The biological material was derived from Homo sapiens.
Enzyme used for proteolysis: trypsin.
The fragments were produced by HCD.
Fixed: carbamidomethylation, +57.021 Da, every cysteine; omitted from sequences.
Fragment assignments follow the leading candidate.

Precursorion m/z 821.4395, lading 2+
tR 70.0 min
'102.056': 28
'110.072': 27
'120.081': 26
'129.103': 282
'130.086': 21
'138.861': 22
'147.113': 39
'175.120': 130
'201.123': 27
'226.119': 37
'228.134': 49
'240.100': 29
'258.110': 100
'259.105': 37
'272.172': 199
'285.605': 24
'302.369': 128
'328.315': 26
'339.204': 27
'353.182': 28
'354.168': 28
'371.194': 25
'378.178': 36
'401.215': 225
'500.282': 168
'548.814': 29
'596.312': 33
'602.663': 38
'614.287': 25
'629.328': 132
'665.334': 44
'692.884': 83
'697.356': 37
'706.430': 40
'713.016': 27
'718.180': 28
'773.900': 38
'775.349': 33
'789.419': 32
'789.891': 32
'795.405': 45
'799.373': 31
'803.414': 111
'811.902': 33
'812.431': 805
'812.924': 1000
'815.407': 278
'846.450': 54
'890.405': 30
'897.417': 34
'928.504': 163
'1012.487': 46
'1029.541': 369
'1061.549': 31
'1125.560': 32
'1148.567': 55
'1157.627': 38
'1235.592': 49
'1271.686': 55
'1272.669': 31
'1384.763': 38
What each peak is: [(175.120, "y1+"), (401.215, "y3+"), (500.282, "y4+"), (629.328, "y5+"), (815.407, "y6+"), (1029.541, "y8+"), (1157.627, "y9+"), (1271.686, "y10+"), (1384.763, "y11+"), (692.884, "y11++"), (258.110, "b2+"), (371.194, "b3+"), (240.100, "b2-H2O+"), (353.182, "b3-H2O+"), (354.168, "b3-NH3+"), (596.312, "b5-NH3+"), (697.356, "b6-NH3+"), (1125.560, "b9-NH3+"), (812.431, "parent-H2O++"), (812.924, "parent-NH3++"), (228.134, "internal-LN"), (102.056, "immonium E")]
Suggested sequence: QELNKTIWEVPER
Confidence: 90%
Competing matches: none close
Calculated mass: 1640.8522 Da
Mass error: +7.4 ppm
Bonds covered: 9 of 12
From protein: Mitogen-activated protein kinase 14 (MAPK14, Q16539)